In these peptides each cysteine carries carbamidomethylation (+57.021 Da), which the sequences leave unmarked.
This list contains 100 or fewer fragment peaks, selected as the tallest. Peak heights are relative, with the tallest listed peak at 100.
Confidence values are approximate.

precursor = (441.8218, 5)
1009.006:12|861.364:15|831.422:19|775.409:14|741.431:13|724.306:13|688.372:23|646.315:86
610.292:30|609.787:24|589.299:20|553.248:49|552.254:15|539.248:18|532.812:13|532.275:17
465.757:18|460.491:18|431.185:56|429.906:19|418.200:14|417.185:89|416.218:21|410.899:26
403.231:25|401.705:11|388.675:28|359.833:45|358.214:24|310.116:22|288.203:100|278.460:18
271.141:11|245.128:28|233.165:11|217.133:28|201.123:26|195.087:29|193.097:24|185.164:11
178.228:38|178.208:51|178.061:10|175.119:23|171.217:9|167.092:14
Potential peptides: {"GHDEREHPFLVK[GG]GGEDLR": 0.99}
Modified residues: a diglycine remnant of ubiquitin on K12 | Molecular formula: C94H145N31O31 | Protein: DNA-dependent protein kinase catalytic subunit (PRKDC, P78527) | Protein positions: 3742-3759 | Organism: Homo sapiens
Peak labels: 288.20 is y2; 646.32 is y6; 431.19 is b7++; 553.25 is b9++; 610.29 is b10++ iso1; 195.09 is b2; 217.13 is internal-PF-CO; 245.13 is internal-PF; 403.23 is y3; 358.21 is internal-PFL; 609.79 is b10++; 175.12 is y1; 310.12 is b3; 589.30 is y5; 532.28 is y4; 861.36 is b7; 552.25 is internal-EREH; 167.09 is a2; 724.31 is b6

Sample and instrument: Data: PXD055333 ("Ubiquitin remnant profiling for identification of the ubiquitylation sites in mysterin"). This one is from Homo sapiens. Sample details: strain: HEK293T; material: cells; extract: K-ε-GG ubiquitin remnant peptide enrichment. Proteins were subjected to digestion with trypsin. Instrument = Orbitrap Fusion Lumos; fragmentation = HCD.